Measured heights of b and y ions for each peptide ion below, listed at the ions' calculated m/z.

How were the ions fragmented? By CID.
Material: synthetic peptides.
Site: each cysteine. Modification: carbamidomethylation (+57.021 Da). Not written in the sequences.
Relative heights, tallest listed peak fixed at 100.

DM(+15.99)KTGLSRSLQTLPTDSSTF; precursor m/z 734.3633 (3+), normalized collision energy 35
	267.134; 5 y2+
	354.166; 2 y3+
	441.198; 1 y4+
	453.229; 1 b8++
	553.287; 6 b10++
	556.225; 2 y5+
	617.316; 15 b11++
	657.273; 2 y6+
	662.318; 3 b6+
	667.840; 22 b12++
	724.382; 100 b13++
	726.870; 5 y13++
	754.325; 53 y7+
	770.386; 1 y14++
	772.909; 1 b14++
	823.433; 8 b15++
	855.439; 1 y16++
	867.409; 4 y8+
	880.946; 17 b16++
	905.451; 1 b8+
	924.462; 21 b17++
	968.457; 51 y9+
	970.010; 4 y18++
	1018.502; 79 b19++
	1096.516; 3 y10+

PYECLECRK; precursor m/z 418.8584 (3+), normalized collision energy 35
	147.113; 1 y1+
	232.126; 14 y3++
	261.123; 8 b2+
	296.647; 1 y4++
	303.214; 2 y2+
	353.189; 2 y5++
	390.166; 5 b3+
	433.205; 13 y6++
	463.245; 17 y3+
	497.726; 43 y7++
	550.197; 13 b4+
	554.731; 5 b8++
	579.258; 100 y8++
	592.287; 13 y4+
	663.281; 4 b5+
	705.371; 3 y5+
	792.323; 3 b6+
	865.402; 2 y6+

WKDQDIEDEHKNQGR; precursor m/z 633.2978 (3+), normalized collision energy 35
	315.182; 4 b2+
	360.199; 1 y3+
	370.202; 10 y6++
	430.208; 3 b3+
	434.723; 8 y7++
	458.214; 1 b7++
	474.242; 12 y4+
	492.236; 6 y8++
	515.727; 1 b8++
	556.758; 3 y9++
	558.267; 2 b4+
	580.249; 3 b9++
	602.337; 10 y5+
	613.300; 14 y10++
	648.778; 1 b10++
	670.813; 7 y11++
	673.294; 5 b5+
	712.826; 4 b11++
	734.842; 13 y12++
	739.396; 3 y6+
	769.847; 2 b12++
	786.378; 1 b6+
	792.356; 100 y13++
	833.876; 2 b13++
	856.403; 14 y14++
	862.387; 8 b14++
	868.438; 3 y7+
	915.421; 2 b7+
	983.465; 2 y8+
	1030.448; 6 b8+
	1159.490; 3 b9+

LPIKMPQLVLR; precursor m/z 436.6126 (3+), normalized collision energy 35
	211.144; 8 b2+
	288.203; 5 y2+
	363.237; 3 y6++
	387.271; 11 y3+
	404.741; 11 b7++
	461.283; 5 b8++
	492.805; 16 y8++
	500.355; 13 y4+
	549.347; 45 y9++
	597.873; 100 y10++
	725.467; 5 y6+
	856.507; 5 y7+

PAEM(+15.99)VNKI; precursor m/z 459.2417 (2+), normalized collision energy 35
	132.102; 9 y1+
	169.097; 44 b2+
	260.197; 41 y2+
	298.140; 29 b3+
	374.240; 38 y3+
	375.197; 12 y6++
	393.694; 74 b7++
	410.715; 12 y7++
	445.175; 62 b4+
	473.308; 18 y4+
	544.244; 100 b5+
	620.344; 29 y5+
	658.286; 91 b6+
	749.386; 79 y6+
	786.381; 85 b7+
	820.423; 38 y7+

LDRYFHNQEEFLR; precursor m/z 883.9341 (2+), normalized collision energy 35
	385.219; 3 b3+
	435.271; 6 y3+
	536.762; 2 y8++
	537.759; 1 b8++
	564.314; 9 y4+
	602.281; 2 b9++
	666.802; 5 b10++
	691.828; 2 y10++
	693.357; 2 y5+
	695.351; 2 b5+
	740.336; 7 b11++
	769.879; 100 y11++
	796.878; 3 b12++
	821.415; 3 y6+
	832.410; 7 b6+
	935.458; 6 y7+
	946.453; 3 b7+
	1072.517; 8 y8+
	1074.512; 3 b8+
	1203.554; 9 b9+
	1219.585; 6 y9+
	1332.597; 7 b10+
	1382.649; 8 y10+
	1479.665; 1 b11+
	1592.749; 4 b12+

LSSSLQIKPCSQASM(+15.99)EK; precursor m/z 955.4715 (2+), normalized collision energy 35
	488.271; 2 b5+
	510.223; 2 y4+
	581.260; 9 y5+
	616.330; 7 b6+
	711.839; 9 y12++
	729.414; 19 b7+
	768.381; 5 y13++
	796.351; 5 y7+
	811.897; 5 y14++
	855.413; 9 y15++
	857.509; 9 b8+
	882.419; 5 b16++
	898.930; 7 y16++
	1053.434; 100 y9+
	1114.593; 2 b10+
	1181.529; 40 y10+
	1294.613; 14 y11+
	1329.683; 5 b12+
	1400.720; 5 b13+
	1422.672; 5 y12+